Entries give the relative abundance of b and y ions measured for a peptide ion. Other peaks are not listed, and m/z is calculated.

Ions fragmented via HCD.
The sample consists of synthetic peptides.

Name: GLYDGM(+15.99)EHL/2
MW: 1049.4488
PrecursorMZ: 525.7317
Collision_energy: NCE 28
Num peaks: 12
132.102 1 y1
171.113 28 b2
269.161 11 y2
334.176 6 b3
398.203 5 y3
440.679 53 y7 2+
449.203 3 b4
497.221 2 y8 2+
545.239 3 y4
602.260 54 y5
717.287 84 y6
880.351 100 y7

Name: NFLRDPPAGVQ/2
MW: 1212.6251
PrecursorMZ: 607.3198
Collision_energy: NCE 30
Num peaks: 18
147.076 100 y1
246.145 7 y2
262.119 5 b2
372.195 4 b6 2+
420.722 4 b7 2+
456.240 4 b8 2+
471.256 3 y5
484.751 13 b9 2+
531.304 6 b4
534.285 6 b10 2+
568.309 7 y6
646.331 18 b5
743.383 6 b6
839.437 4 y8
911.473 10 b8
952.521 11 y9
968.495 49 b9
1067.563 29 b10

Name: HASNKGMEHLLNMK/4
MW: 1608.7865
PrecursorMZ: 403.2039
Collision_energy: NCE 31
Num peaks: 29
147.113 52 y1
209.103 100 b2
278.153 31 y2
296.135 22 b3
298.151 6 b6 2+
309.686 4 y5 2+
331.484 11 b9 3+
378.215 21 y6 2+
392.196 41 y3
406.873 4 b11 3+
410.178 19 b4
428.193 14 b8 2+
442.737 8 y7 2+
444.887 12 b12 3+
467.904 4 y12 3+
491.583 5 y13 3+
496.722 95 b9 2+
505.280 76 y4
508.257 17 y8 2+
536.768 50 y9 2+
538.273 10 b5
553.264 35 b10 2+
600.815 7 y10 2+
609.806 14 b11 2+
618.364 34 y5
666.828 12 b12 2+
755.423 12 y6
855.378 14 b8
884.466 9 y7

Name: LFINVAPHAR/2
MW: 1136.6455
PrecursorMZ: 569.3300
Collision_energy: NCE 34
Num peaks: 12
175.119 24 y1
246.156 4 y2
261.160 63 b2
374.244 3 b3
439.254 4 y8 2+
480.268 75 y4
488.287 4 b4
551.305 84 y5
650.373 42 y6
764.416 100 y7
877.500 66 y8
1024.569 3 y9

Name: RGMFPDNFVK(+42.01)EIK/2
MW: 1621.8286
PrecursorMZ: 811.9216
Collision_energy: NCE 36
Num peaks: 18
147.113 57 y1
260.197 47 y2
345.170 5 b3
389.239 12 y3
409.684 6 b7 2+
483.219 21 b8 2+
492.239 33 b4
559.345 34 y4
617.805 5 b10 2+
658.413 6 y5
704.318 96 b6
818.361 79 b7
919.525 5 y7
965.430 84 b8
1064.498 100 b9
1131.604 3 y9
1234.604 36 b10
1363.646 80 b11

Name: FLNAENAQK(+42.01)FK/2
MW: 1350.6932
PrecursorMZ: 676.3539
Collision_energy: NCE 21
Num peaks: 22
147.113 16 y1
261.160 54 b2
294.181 21 y2
375.203 36 b3
446.240 22 b4
464.287 22 y3
489.256 2 y8 2+
546.278 61 y9 2+
575.282 14 b5
592.345 21 y4
602.820 17 y10 2+
663.382 23 y5
689.325 7 b6
760.362 9 b7
777.425 55 y6
888.421 8 b8
906.468 57 y7
977.505 46 y8
1058.526 9 b9
1091.548 100 y9
1204.632 3 y10
1205.595 9 b10

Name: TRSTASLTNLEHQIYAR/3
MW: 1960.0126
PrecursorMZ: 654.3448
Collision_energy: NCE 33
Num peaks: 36
175.119 23 y1
246.156 8 y2
258.156 5 b2
302.656 3 b6 2+
359.198 4 b7 2+
394.214 57 y6 2+
409.219 27 y3
409.722 10 b8 2+
458.735 7 y7 2+
466.743 7 b9 2+
515.277 12 y8 2+
517.273 11 b5
522.303 51 y4
523.285 17 b10 2+
572.299 7 y9 2+
587.807 1 b11 2+
604.305 43 b6
622.823 9 y10 2+
650.362 80 y5
656.336 24 b12 2+
717.389 40 b7
720.365 27 b13 2+
722.881 2 y12 2+
758.399 2 y13 2+
776.908 9 b14 2+
787.421 100 y6
818.437 23 b8
852.439 9 y15 2+
858.439 2 b15 2+
916.464 55 y7
932.480 65 b9
1029.548 17 y8
1045.564 12 b10
1143.591 17 y9
1174.606 45 b11
1244.638 6 y10